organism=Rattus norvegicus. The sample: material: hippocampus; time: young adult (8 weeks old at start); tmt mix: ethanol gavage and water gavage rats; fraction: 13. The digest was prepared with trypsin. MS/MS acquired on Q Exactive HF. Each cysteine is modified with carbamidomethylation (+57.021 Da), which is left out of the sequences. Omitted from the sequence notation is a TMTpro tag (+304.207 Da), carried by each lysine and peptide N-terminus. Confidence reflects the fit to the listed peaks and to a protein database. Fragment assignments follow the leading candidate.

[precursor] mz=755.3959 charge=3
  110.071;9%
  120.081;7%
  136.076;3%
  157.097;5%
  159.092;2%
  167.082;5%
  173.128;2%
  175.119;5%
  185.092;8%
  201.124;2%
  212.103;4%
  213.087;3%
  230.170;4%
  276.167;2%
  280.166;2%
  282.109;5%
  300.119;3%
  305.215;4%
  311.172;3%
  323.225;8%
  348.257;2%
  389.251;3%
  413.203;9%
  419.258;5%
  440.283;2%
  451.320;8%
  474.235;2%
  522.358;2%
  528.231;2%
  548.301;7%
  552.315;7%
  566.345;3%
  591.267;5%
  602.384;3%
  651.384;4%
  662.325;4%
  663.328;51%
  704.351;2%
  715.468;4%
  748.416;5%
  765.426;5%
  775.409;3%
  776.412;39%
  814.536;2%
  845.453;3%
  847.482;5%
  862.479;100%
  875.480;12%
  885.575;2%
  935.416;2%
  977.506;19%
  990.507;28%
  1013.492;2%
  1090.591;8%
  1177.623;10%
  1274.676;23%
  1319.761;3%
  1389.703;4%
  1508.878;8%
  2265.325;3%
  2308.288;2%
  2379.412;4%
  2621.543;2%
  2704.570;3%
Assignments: immonium Y (136.08); int PS-CO (157.10); int PS-H2O (167.08); int SL-CO (173.13); y1 (175.12); int PS (185.09); int SL (201.12); int PN (212.10); int DP (213.09); y2 (276.17); int DPS-H2O (282.11); int DPS (300.12); whole tag (305.22); int PNV (311.17); y3 (389.25); int DPSL (413.20); b1 (419.26); int PNVY (474.24); b2 (548.30); y4 (552.32); y5 (651.38); b3 (663.33); a4 (748.42); y6 (765.43); b4 (776.41); y7-NH3 (845.45); a5 (847.48); y7 (862.48); b5 (875.48); y8 (977.51); b6 (990.51); y9 (1090.59); y10 (1177.62); y11 (1274.68); y12 (1389.70)
Assignment: NEDLVDPSLDPNVYITR [confident]
Mods: only the fixed ones
Calculated monoisotopic mass: 2263.1657 Da
Precursor error: +0.1 ppm
Intensity explained: 79%
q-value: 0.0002
Protein: Netrin receptor UNC5A (Unc5a, O08721)
Location: 186-202
Taxon: Rattus norvegicus
Order taken from the database: none